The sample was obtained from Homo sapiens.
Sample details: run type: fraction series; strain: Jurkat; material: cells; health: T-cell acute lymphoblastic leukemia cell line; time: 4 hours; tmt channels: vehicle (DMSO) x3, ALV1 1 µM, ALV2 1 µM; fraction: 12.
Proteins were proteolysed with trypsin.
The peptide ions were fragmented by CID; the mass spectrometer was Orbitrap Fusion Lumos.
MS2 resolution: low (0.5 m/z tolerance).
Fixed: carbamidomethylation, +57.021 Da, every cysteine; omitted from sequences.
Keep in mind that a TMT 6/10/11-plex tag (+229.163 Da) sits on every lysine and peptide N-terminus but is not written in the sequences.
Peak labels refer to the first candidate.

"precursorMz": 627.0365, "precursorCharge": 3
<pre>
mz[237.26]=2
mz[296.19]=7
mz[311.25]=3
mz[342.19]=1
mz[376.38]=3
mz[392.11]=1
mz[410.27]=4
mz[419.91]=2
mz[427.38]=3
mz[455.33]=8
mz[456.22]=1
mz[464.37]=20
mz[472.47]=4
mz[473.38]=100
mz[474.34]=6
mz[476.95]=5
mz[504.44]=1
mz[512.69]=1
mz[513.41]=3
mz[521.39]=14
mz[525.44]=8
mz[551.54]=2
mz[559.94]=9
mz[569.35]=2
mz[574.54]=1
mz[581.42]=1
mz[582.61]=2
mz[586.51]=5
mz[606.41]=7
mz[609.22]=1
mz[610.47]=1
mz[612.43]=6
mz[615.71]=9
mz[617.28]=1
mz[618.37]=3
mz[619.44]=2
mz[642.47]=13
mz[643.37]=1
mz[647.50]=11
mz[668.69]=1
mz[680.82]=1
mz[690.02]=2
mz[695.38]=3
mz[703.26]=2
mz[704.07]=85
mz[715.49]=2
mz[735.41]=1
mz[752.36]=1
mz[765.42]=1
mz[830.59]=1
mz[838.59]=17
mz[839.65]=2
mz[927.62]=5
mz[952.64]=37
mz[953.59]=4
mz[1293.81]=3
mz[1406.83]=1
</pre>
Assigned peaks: [(237.26, "y(2)++"), (376.38, "y(1)"), (455.33, "y(6)-H2O++ or y(2)-H2O"), (464.37, "y(6)++"), (473.38, "y(2)"), (474.34, "y(2) iso1"), (476.95, "b(7)++"), (513.41, "b(3)"), (521.39, "y(7)++"), (525.44, "b(8)++"), (586.51, "y(3)"), (642.47, "b(4)"), (643.37, "b(4) iso1"), (647.50, "b(10)++"), (704.07, "b(11)++"), (715.49, "y(4)"), (830.59, "y(5)"), (838.59, "b(6)"), (839.65, "b(6) iso1"), (927.62, "y(6)"), (952.64, "b(7)"), (953.59, "b(7) iso1"), (1293.81, "b(10)"), (1406.83, "b(11)")]
Likeliest peptide: IAVEPVNPS(fo)ELPK 90%
Modifications: formylation on S9; Molecular formula: C80[13C]8H145N17[15N]2O25; Theoretical neutral mass: 1878.0868 Da; Error: +0.5 ppm; Intensity explained: 80%; Bonds covered: 9 of 12; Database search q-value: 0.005; Protein match: 116 kDa U5 small nuclear ribonucleoprotein component (EFTUD2, Q15029); Neutral mass: 1878.088 Da